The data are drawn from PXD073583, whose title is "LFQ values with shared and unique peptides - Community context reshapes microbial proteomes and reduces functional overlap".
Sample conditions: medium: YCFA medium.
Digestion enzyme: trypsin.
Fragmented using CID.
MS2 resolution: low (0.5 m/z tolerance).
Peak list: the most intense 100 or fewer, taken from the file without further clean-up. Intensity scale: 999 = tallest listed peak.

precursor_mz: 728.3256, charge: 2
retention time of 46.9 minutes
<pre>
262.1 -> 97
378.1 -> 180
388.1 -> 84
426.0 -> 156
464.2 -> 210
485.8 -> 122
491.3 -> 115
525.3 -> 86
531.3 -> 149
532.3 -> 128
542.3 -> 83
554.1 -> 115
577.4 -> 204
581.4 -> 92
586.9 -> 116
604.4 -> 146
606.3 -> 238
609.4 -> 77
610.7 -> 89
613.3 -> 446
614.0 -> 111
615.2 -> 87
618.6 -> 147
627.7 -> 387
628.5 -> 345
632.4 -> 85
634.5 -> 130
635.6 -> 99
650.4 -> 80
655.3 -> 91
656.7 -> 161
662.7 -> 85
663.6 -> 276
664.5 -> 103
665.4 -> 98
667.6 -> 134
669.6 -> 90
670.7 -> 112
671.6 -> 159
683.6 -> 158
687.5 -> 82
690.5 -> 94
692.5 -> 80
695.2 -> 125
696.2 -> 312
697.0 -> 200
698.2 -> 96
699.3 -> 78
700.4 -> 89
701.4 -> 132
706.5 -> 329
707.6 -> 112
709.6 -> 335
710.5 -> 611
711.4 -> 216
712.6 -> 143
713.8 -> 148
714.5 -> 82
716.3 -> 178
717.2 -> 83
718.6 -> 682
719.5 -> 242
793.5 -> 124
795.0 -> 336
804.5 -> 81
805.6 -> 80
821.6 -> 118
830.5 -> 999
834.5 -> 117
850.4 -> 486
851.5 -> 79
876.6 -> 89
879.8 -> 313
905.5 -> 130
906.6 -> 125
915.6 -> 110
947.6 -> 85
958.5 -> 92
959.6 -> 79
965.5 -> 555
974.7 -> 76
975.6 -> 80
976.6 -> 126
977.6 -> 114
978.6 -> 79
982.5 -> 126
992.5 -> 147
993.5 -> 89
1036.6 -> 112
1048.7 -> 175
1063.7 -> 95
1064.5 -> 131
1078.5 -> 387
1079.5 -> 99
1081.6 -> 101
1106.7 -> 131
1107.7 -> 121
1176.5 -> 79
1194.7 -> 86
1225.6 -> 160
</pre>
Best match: MVM[+15.9949]LDGSELSDSR
Assignment confidence: firm
Formula: C57H98N16O24S2
Theoretical neutral mass: 1454.6381 Da
Error: -1.0 ppm
Intensity explained: 24%
Bond coverage: 9 of 12
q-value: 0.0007
Protein: 2',3'-cyclic-nucleotide 2'-phosphodiesterase / 3'-nucleotidase (SAMN02745229_01936, A0A1M5Z2Y5)
Location: 439-451
Species: Butyrivibrio fibrisolvens
Precursor neutral mass: 1454.637 Da
Stretches of unproven order: M1-V2, S10-D11, S12-R13
Peak annotations: y2 = 262.1 | b3 = 378.1 | y4 = 464.2 | b4 = 491.3 | y5 = 577.4 | b5 = 606.3 | y11++ = 613.3 | y6 = 706.5 | y6 isotope = 707.6 | y7 = 793.5 | y8 = 850.4 | y9 = 965.5 | b9-H2O = 974.7 | b9 = 992.5 | b9 isotope = 993.5 | y10 = 1078.5 | b11-H2O = 1176.5 | y11 = 1225.6